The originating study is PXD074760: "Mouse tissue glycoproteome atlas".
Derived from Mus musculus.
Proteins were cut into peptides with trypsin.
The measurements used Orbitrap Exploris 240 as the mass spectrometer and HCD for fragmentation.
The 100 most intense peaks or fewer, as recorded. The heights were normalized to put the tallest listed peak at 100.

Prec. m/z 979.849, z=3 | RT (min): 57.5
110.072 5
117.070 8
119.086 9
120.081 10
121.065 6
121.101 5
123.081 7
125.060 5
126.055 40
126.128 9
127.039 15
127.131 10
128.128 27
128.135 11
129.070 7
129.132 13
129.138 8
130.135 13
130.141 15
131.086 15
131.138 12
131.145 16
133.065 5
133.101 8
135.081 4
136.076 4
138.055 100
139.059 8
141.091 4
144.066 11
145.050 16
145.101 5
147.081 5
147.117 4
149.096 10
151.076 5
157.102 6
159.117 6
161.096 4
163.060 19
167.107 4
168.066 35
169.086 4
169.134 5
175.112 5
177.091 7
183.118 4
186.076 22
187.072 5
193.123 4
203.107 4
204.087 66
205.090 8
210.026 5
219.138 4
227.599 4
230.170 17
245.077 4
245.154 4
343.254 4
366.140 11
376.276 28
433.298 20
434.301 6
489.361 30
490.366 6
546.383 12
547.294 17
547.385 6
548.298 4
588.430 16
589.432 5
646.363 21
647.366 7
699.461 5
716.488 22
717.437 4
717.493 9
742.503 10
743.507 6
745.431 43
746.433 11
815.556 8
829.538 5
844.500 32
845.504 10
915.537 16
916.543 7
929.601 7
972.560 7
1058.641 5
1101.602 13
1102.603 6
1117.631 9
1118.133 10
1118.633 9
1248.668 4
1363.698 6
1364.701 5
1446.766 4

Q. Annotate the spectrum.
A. 376.276 [y1]; 489.361 [y2]; 588.430 [y3]; 716.488 [y4]; 815.556 [y5]; 929.601 [y6]; 1058.641 [y7]; 1446.766 [y11]; 547.294 [b3]; 646.363 [b4]; 745.431 [b5]; 844.500 [b6]; 915.537 [b7]; 972.560 [b8]; 1101.602 [b9]; 1248.668 [b10]; 1363.698 [b11]; 699.461 [y4-NH3]; 717.437 [a5]; 120.081 [immonium F]; 230.170 [whole tag]; 126.128 [reporter ion]; 127.131 [reporter ion]; 128.128 [reporter ion]; 128.135 [reporter ion]; 129.132 [reporter ion]; 129.138 [reporter ion]; 130.135 [reporter ion]; 130.141 [reporter ion]; 131.138 [reporter ion]; 131.145 [reporter ion]; 490.366 [y2 M+1]; 548.298 [b3 M+1]; 589.432 [y3 M+1]; 647.366 [b4 M+1]; 717.493 [y4 M+1]; 746.433 [b5 M+1]; 845.504 [b6 M+1]; 916.543 [b7 M+1]; 1102.603 [b9 M+1]; 1364.701 [b11 M+1]

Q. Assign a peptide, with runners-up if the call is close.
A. (+229.16)-TTDVVVAGEFDQGSDEENVQVLK(+229.16)
Conf.: firm, 99%

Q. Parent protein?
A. Chymotrypsinogen B (Ctrb1, Q9CR35), residues 80 to 102.

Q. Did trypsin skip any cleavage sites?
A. None present.

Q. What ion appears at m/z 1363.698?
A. The peak at m/z 1363.698 is b11: the first 11 residues (TTDVVVAGEFD), charge 1+.